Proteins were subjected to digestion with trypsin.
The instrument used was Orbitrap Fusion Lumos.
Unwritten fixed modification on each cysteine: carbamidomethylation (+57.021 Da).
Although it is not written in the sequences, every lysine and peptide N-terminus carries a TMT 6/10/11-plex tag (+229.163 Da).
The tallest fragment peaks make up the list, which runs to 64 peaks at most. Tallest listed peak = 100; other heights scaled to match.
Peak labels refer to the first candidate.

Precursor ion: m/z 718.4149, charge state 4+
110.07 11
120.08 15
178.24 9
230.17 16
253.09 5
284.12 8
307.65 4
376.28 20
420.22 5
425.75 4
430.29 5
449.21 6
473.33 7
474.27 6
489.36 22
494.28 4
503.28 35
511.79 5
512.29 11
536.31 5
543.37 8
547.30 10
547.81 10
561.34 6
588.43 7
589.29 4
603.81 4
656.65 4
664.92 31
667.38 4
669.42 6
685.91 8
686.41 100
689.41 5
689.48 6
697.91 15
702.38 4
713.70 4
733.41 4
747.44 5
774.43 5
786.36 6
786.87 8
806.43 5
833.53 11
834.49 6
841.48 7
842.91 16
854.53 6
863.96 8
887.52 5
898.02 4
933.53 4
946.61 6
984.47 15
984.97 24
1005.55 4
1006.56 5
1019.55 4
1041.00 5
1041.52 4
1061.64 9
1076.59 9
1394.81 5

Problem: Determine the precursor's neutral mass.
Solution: M = (m/z − 1.00728) × 4 = 2869.630 Da.

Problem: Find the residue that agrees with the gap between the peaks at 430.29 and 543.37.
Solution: That is a gap of 113.08, so it matches leucine or isoleucine (L/I) (residue mass 113.08).

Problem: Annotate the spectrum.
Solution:
- 376.28: y1
- 489.36: y2
- 588.43: y3
- 689.48: y4
- 833.53: y6
- 946.61: y7
- 1061.64: y8
- 1394.81: y11
- 697.91: y11++
- 747.44: y12++
- 841.48: y14++
- 898.02: y15++
- 430.29: b2
- 543.37: b3
- 834.49: b6
- 1005.55: b8
- 1076.59: b9
- 669.42: b5-H2O
- 449.21: internal PVHD
- 110.07: imm. H
- 120.08: imm. F
- 230.17: whole tag

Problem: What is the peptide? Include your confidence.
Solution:
#1 TVIGSFNGALSTVPVHDLGSTVIK (confident)

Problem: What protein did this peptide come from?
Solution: Acetyl-CoA acetyltransferase 2 (HMGCLL1, A0ABI7Z4M2), residues 135 to 158.

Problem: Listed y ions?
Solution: y1, y2, y3, y4, y6, y7, y8, y11, y12, y14 and y15.

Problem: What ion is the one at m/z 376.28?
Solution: The annotation at m/z 376.28 is y1, which stands for the last residue (K), charge 1+.